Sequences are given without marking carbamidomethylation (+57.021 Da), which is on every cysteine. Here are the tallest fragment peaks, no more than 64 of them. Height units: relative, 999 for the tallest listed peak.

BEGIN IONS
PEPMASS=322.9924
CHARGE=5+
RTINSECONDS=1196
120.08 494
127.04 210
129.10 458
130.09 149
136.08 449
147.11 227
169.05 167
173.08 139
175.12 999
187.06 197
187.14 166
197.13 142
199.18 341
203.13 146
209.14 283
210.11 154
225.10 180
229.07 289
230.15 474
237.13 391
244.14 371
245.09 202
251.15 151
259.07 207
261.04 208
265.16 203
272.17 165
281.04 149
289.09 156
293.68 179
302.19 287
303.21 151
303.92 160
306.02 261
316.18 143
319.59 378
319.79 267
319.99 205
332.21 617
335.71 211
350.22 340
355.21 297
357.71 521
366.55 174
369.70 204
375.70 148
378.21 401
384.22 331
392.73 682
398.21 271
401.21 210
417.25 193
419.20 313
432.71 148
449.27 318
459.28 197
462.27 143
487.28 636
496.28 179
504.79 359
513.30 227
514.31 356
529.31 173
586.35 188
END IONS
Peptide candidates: {"HVLHVQLNRPNKR": "near certain, 99%"}
Modified residues: none
Chemical formula: C70H119N27O17
Monoisotopic mass: 1609.9277 Da
Mass error: -1.3 ppm
Bonds covered: 10 of 12
Measured neutral mass: 1609.926 Da
Peak identities:
y1 175.12
y6^2+ 392.73
b4 487.28
b3-H2O 332.21
b6^2+ 357.71
b2 237.13
precursor-NH3^5+ 319.59
b4^2+ 244.14
y8-NH3^2+ 504.79
y4 514.31
b3 350.22
y6-NH3^2+ 384.22
y7^2+ 449.27
a2 209.14
precursor-NH3^5+ isotope 319.79
y8^2+ 513.30
y5^2+ 335.71
precursor-NH3^5+ 2nd isotope 319.99
a4 459.28
b5 586.35
b5^2+ 293.68
b9^3+ 366.55
internal LH 251.15
y2 303.21
b8-H2O^2+ 462.27

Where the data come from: In terms of species, the sample is from Homo sapiens. Experimental condition: strain: SNU175. Proteins were digested with trypsin. Fragmentation was done with HCD.